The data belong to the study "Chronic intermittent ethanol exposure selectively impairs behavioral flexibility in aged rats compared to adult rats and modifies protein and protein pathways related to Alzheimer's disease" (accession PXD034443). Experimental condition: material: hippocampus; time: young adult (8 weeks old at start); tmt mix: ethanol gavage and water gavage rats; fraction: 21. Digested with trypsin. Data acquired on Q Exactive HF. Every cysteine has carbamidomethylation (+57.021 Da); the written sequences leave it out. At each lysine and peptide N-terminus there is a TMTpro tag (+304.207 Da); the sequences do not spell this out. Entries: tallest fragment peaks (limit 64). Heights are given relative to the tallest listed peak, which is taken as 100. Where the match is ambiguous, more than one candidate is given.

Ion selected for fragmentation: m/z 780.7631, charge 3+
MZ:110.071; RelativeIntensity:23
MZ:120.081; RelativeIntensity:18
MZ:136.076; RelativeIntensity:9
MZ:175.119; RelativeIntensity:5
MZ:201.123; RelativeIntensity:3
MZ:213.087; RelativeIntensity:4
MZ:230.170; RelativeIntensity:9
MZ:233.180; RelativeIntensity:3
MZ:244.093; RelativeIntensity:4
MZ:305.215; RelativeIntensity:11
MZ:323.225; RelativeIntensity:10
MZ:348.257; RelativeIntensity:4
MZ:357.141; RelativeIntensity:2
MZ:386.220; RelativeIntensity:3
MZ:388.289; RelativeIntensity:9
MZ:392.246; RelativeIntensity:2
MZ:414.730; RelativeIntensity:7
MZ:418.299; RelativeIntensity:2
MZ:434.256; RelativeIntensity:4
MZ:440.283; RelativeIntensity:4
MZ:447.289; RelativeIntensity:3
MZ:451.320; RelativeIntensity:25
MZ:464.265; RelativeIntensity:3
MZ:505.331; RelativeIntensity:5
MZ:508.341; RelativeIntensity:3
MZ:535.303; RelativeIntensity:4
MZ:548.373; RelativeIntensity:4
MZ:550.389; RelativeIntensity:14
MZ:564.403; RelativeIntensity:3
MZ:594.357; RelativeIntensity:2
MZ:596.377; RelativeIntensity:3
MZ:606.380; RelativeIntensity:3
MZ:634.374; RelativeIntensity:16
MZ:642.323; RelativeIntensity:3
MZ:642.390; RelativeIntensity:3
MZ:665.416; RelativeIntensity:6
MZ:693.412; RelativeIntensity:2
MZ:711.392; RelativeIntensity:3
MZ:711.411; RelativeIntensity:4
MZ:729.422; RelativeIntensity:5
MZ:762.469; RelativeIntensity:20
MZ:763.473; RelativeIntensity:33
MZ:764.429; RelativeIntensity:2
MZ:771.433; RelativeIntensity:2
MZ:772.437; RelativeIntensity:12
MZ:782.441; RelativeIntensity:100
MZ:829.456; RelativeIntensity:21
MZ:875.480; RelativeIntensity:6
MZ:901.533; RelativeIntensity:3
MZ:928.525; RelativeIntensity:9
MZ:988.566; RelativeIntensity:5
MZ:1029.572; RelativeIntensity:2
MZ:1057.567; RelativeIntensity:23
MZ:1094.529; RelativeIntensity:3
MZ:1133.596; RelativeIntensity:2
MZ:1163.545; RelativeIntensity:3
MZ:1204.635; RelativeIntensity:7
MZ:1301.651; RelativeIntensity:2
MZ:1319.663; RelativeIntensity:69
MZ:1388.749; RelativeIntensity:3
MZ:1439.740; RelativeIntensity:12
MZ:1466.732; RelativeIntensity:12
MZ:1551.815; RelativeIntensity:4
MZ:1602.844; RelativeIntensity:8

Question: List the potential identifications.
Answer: ETVHGVEFDFIPDVK
Assignment confidence: very high
Lower-ranked matches: nothing close

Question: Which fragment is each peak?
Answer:
y(1): 451.32
y(2): 550.39
y(3): 665.42
y(4): 762.47
b(1): 434.26
b(2): 535.30
b(3): 634.37
b(4): 771.43
b(4)^2: 386.22
b(5)^2: 414.73
b(6)^2: 464.27
a(3): 606.38
imm(H): 110.07
imm(F): 120.08
cleaved tag: 305.22

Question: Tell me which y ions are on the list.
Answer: y1, y2, y3 and y4.

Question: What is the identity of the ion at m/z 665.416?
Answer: At m/z 665.416 the ion is y(3), which denotes the last 3 residues (DVK), charge 1+.

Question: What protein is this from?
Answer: Phosphoserine aminotransferase (Psat1, A0A0G2KAC0), residues 155 to 169; the same sequence is also encoded elsewhere (other genes: 1).